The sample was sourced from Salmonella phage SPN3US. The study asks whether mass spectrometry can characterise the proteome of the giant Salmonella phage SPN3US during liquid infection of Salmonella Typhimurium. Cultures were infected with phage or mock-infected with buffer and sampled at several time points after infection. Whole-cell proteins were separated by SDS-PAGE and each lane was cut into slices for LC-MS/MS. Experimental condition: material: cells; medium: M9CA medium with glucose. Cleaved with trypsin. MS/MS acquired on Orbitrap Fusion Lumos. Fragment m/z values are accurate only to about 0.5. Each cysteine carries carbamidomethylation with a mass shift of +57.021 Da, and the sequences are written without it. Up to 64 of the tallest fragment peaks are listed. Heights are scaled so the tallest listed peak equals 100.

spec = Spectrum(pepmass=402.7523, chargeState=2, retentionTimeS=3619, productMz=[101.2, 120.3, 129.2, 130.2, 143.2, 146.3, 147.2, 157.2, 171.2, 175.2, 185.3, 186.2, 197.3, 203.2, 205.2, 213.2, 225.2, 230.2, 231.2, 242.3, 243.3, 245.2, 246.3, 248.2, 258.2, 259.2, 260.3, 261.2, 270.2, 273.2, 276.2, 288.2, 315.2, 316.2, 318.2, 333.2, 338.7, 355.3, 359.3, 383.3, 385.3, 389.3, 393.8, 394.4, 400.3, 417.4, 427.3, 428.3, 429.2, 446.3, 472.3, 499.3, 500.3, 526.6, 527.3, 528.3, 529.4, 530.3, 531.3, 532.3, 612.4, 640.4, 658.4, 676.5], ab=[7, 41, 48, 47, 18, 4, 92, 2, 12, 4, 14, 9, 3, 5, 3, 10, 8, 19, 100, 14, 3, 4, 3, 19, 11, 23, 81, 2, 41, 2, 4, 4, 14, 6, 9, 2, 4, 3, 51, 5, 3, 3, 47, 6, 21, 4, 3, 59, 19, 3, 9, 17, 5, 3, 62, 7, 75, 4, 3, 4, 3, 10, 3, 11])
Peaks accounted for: 120.3 [immonium F], 129.2 [y1-H2O], 147.2 [y1], 242.3 [y2-H2O], 248.2 [a2], 258.2 [b2-H2O], 259.2 [b2-NH3], 260.3 [y2], 276.2 [b2], 315.2 [b3-H2O], 333.2 [b3], 359.3 [y3], 393.8 [precursor-H2O^2], 428.3 [b4-H2O], 446.3 [b4], 472.3 [y4], 527.3 [b5-H2O], 529.4 [y5], 530.3 [y5 M+1], 640.4 [b6-H2O], 658.4 [b6], 676.5 [y6]
Proposed sequence: QFGLVLK
Assignment confidence: 99%
Formula: C39H65N9O9 | Error: -0.6 ppm | Explained intensity: 60% | Backbone bonds with an ion: 6 of 6 | Precursor neutral mass: 803.490 Da | Order not shown by the fragments: none